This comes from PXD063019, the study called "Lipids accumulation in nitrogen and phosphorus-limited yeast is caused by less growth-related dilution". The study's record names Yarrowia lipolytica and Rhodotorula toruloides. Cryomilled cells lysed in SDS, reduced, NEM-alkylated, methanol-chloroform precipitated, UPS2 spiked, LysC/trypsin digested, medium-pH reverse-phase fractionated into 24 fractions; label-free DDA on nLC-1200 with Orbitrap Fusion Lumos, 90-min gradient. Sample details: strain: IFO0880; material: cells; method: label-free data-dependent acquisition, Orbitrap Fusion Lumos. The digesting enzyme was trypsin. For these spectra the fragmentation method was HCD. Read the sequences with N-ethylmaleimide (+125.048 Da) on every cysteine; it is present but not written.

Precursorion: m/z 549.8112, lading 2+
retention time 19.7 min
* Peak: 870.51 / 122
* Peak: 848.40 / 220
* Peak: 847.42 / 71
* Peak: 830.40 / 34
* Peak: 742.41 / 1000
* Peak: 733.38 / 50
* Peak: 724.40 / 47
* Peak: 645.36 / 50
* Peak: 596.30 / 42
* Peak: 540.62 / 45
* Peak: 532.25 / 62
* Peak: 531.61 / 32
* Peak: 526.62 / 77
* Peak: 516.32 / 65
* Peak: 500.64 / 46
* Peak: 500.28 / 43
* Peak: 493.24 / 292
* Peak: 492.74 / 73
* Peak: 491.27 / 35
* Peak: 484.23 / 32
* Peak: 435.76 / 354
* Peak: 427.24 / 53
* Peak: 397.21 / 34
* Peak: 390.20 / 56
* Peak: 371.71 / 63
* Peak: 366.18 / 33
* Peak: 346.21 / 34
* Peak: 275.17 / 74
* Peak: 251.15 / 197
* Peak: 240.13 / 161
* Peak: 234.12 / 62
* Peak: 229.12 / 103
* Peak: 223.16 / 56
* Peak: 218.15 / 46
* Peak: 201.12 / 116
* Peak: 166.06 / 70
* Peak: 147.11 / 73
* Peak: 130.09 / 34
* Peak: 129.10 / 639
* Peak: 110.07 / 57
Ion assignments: y1-H2O (129.10), y1-NH3 (130.09), y1 (147.11), a2 (201.12), y2 (218.15), b2 (229.12), y3 (346.21), y7++ (371.71), int(PEGL) (397.21), y8-NH3++ (427.24), y8++ (435.76), y9-H2O++ (491.27), y9++ (500.28), y5 (516.32), y6 (645.36), y7-H2O (724.40), y7 (742.41), y8 (870.51)
Possible peptides:
#1 VEKPEGLQAK (confidence 0.99)
Mods: none; Chemical formula: C48H83N13O16; Mass error: -0.2 ppm; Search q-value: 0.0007; Precursor neutral mass: 1097.608 Da; Stretches of unproven order: G6-L7